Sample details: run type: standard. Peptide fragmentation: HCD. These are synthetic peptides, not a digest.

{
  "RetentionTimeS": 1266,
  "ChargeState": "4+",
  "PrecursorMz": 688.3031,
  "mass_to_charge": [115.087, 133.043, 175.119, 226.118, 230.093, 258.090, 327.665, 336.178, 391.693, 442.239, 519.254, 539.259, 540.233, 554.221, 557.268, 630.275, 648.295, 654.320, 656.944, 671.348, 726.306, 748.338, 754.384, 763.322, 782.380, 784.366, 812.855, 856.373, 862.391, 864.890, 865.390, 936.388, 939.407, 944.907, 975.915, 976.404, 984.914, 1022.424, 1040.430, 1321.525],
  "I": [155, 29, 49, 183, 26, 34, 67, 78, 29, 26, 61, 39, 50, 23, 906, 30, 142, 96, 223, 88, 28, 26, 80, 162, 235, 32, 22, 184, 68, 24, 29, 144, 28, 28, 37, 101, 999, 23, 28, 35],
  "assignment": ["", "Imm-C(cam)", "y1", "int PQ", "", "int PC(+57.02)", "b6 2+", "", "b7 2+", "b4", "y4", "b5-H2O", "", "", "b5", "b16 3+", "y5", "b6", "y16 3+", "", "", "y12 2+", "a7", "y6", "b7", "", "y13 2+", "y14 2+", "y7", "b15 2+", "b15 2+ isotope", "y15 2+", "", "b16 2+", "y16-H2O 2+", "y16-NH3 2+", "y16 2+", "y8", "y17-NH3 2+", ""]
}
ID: RPSTDPQPC(+57.02)SERGPYC(+57.02)VDENTER, 99%
Monoisotopic mass: 2749.1820 Da
Precursor mass error: +0.5 ppm
Bonds covered: 14 of 22
Neutral mass: 2749.183 Da
Order not fixed by the main ion series: R1-T4, R12-Y15, N20-E22